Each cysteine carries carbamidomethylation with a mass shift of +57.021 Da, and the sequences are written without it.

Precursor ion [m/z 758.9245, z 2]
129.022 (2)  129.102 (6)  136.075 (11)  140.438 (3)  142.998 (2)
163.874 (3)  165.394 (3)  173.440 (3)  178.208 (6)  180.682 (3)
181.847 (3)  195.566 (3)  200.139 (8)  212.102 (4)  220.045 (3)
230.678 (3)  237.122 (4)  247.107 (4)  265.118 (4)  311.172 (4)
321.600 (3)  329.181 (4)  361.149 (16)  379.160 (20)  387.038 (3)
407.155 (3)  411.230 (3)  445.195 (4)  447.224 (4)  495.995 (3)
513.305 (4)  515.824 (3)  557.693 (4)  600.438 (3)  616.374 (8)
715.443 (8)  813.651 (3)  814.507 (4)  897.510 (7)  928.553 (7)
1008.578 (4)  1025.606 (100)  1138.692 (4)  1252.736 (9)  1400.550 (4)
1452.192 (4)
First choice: YTNLPNVVALREK
ID confidence: 0.99
Other possibilities: none
Modifications: none; Monoisotopic mass: 1515.8409 Da; Precursor mass error: -4.3 ppm; Backbone bonds with an ion: 7 of 12; Source protein: Acyl-CoA dehydrogenase domain protein (Fjoh_4756, A5FAM0); Residues: 576-588; Measured neutral mass: 1515.834 Da; Residues the ladder does not order: Y1-T2, A9-K13
Ions assigned: 129.10 y1-H2O | 136.08 imm. Y | 212.10 int. PN | 237.12 a2 | 247.11 b2-H2O | 265.12 b2 | 311.17 int. PNV | 329.18 int. TNL | 361.15 b3-H2O | 379.16 b3 | 513.31 y9++ | 616.37 y5 | 715.44 y6 | 814.51 y7 | 928.55 y8 | 1008.58 y9-NH3 | 1025.61 y9 | 1138.69 y10 | 1252.74 y11

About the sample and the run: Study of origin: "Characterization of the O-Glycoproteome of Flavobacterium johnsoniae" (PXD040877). Species of origin: Flavobacterium johnsoniae UW101. Sample details: strain: UW101; extract: SDS-PAGE gel bands, trypsin digest. enzyme=trypsin. The instrument was Orbitrap Fusion Lumos.